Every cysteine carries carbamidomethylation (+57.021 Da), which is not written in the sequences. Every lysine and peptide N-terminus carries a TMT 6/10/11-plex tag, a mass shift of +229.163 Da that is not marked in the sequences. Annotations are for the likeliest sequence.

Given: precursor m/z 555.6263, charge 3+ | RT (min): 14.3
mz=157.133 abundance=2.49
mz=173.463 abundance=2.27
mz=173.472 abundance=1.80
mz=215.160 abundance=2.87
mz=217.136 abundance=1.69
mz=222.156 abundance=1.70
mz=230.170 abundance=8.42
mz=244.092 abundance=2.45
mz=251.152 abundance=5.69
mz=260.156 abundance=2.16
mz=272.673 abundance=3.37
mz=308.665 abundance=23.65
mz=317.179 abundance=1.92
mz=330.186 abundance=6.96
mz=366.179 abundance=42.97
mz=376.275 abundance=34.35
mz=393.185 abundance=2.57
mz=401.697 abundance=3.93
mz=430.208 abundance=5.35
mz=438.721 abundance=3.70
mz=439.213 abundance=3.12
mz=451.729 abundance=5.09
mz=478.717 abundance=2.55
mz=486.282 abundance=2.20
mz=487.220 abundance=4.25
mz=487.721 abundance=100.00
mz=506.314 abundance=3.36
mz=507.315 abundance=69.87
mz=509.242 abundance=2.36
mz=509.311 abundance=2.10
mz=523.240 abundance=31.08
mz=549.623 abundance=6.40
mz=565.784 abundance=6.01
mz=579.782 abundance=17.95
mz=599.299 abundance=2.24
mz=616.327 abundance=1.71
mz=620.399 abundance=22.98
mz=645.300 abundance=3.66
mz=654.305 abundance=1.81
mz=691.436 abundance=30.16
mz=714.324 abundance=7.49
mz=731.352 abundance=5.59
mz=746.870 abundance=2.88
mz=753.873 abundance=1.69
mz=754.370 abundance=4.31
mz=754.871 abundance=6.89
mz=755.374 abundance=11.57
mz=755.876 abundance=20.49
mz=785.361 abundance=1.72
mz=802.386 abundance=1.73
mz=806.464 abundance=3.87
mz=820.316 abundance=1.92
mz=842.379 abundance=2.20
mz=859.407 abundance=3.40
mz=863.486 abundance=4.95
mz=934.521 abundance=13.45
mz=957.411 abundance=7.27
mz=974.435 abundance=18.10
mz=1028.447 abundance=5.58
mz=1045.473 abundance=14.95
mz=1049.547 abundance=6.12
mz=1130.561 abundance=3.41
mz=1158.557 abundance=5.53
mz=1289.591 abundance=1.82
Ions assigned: y1 376.275 | y2 507.315 | y3 620.399 | y4 691.436 | y5 806.464 | y6 863.486 | y7 934.521 | y8 1049.547 | b2^2 251.152 | b3 616.327 | b3^2 308.665 | b4 731.352 | b4^2 366.179 | b5 802.386 | b5^2 401.697 | b6 859.407 | b6^2 430.208 | b7 974.435 | b7^2 487.721 | b8 1045.473 | b8^2 523.240 | b9 1158.557 | b9^2 579.782 | b10 1289.591 | b10^2 645.300 | b3-NH3 599.299 | b4-NH3 714.324 | b5-NH3 785.361 | b5-NH3^2 393.185 | b6-NH3 842.379 | b7-NH3 957.411 | b7-H2O^2 478.717 | b8-NH3 1028.447 | a9 1130.561 | p-H2O^3 549.623 | DAG internal 244.092 | whole tag 230.170
Call: RDDDAGDALMK (confidence 99%)
Mass error: -2.1 ppm
Bonds covered: 9 of 10
Source protein: Band 7 domain-containing protein (CTHT_0019930, G0S372)
Location: 103-113
Order taken from the database: R1-D2

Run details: Species: Thermochaetoides thermophila. The sample: strain: CGMCC 3.17990; material: mycelium; medium: CCM medium; time: 3 days growth; temperature: 30, 50 and 55 °C mixed in one TMT set; fraction: 2. Enzyme: trypsin. The instrument was Q Exactive Plus, and the fragmentation method was HCD.